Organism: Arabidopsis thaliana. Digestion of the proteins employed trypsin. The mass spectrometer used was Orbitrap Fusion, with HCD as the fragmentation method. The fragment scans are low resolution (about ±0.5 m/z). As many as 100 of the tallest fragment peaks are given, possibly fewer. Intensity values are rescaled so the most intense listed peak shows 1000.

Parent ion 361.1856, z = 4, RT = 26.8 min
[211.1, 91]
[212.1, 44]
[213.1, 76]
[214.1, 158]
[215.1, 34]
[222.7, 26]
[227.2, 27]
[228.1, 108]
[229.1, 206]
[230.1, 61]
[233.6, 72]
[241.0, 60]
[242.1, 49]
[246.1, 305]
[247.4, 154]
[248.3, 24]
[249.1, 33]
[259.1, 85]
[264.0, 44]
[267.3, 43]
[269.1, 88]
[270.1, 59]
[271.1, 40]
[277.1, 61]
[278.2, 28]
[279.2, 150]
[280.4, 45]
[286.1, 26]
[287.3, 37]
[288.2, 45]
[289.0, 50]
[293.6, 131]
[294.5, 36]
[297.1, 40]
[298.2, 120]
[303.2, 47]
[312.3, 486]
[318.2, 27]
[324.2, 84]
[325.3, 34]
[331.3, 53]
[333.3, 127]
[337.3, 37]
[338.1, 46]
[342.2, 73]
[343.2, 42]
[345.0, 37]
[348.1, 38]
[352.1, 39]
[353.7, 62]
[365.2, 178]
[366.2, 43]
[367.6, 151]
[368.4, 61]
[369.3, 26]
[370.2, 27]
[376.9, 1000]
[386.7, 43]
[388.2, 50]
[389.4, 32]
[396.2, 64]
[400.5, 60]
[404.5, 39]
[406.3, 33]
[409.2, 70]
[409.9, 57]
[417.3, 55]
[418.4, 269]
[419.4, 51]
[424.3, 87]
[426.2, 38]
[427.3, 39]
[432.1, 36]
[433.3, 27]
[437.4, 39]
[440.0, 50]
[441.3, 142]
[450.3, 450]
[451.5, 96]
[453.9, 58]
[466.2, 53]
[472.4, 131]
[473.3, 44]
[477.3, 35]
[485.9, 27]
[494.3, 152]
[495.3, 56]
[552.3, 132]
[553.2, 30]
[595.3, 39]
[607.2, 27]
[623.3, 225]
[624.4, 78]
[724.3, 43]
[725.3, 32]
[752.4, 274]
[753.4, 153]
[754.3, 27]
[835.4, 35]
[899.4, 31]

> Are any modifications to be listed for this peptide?
Yes, the peptide is modified: oxidation on M7.

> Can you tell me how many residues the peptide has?
Peptide length = 12 residues.

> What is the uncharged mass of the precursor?
1440.713 Da = 4 × (m/z − 1.00728).

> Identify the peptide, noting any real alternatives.
ARHEEEM(ox)ALLAR (99%)

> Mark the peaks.
246.1	y2
472.4	y4
365.2	b3
494.3	b4
623.3	b5
312.3	b5^2
752.4	b6
376.9	b6^2
899.4	b7
450.3	b7^2
324.2	b8^3
229.1	y2-17
211.1	b2-17
441.3	b7-18^2
228.1	b2 or y2-18
366.2	b3 13C
473.3	y4 13C
495.3	b4 13C
624.4	b5 13C
753.4	b6 13C

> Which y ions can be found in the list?
y2 and y4.

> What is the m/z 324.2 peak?
The identity of the m/z 324.2 peak is b8^3: the first 8 residues (ARHEEEMA), charge 3+.

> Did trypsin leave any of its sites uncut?
Cleavage did not occur after R2; the total is 1.